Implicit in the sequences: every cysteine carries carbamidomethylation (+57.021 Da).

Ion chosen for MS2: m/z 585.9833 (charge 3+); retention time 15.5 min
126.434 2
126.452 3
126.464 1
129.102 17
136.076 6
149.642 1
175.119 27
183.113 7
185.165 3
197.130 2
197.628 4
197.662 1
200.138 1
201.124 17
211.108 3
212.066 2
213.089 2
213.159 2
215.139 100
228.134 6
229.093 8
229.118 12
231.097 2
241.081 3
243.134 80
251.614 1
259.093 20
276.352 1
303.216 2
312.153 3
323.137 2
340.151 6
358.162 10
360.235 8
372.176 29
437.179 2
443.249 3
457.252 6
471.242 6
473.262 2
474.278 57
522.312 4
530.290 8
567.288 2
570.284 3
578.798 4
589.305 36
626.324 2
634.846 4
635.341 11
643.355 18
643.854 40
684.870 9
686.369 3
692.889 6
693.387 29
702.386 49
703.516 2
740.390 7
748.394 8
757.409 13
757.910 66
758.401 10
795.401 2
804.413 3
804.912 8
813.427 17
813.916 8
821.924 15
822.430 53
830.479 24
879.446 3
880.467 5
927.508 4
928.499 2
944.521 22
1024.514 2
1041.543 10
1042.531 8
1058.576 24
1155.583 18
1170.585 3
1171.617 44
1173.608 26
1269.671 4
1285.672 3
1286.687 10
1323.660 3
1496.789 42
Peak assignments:
175.119	y1 +R
303.216	y2 +K
360.235	y3 +G
474.278	y4 +N
589.305	y5 +D
702.386	y6 +L
830.479	y7 +K
944.521	y8 +N
1058.576	y9 +N
1285.672	y11 +LN
643.355	y11²⁺
692.889	y12²⁺ +V
757.409	y13²⁺ +E
821.924	y14²⁺ +E
243.134	b2 +IE
372.176	b3 +E
471.242	b4 +V
457.252	y4-NH3
927.508	y8-NH3
1041.543	y9-NH3
1155.583	y10-NH3
634.846	y11-NH3²⁺
1496.789	y13-NH3
748.394	y13-H2O²⁺
813.427	y14-NH3²⁺
795.401	b7-NH3
215.139	a2
443.249	a4
185.165	int(VL-CO)
200.138	int(LN-CO)
201.124	int(EV-CO)
211.108	int(EV-H2O)
213.159	int(VL)
228.134	int(LN)
229.093	int(NN)
229.118	int(EV)
231.097	int(EE-CO)
241.081	int(EE-H2O)
259.093	int(EE)
340.151	int(EEV-H2O)
358.162	int(EEV)
Proposed sequence: IEEVLNNNKLDNGKR
Est. probability: 99%
Modified residues: none | Elemental formula: C73H126N24O26 | Cleavages seen: 13 of 14 | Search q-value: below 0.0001 | From protein: HPt domain-containing protein (SMACR_06235, A0A8S8ZMH7) | Location: 60-74 | Stretches of unproven order: L5-N6

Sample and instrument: organism=Sordaria macrospora. Sample conditions: strain: R19027 (wild type); genotype: wild type; genome: PRJNA391581; material: mycelium; time: 7 days; medium: BMM liquid medium; method: trypsin digestion, pH 8. Digestion of the proteins employed trypsin.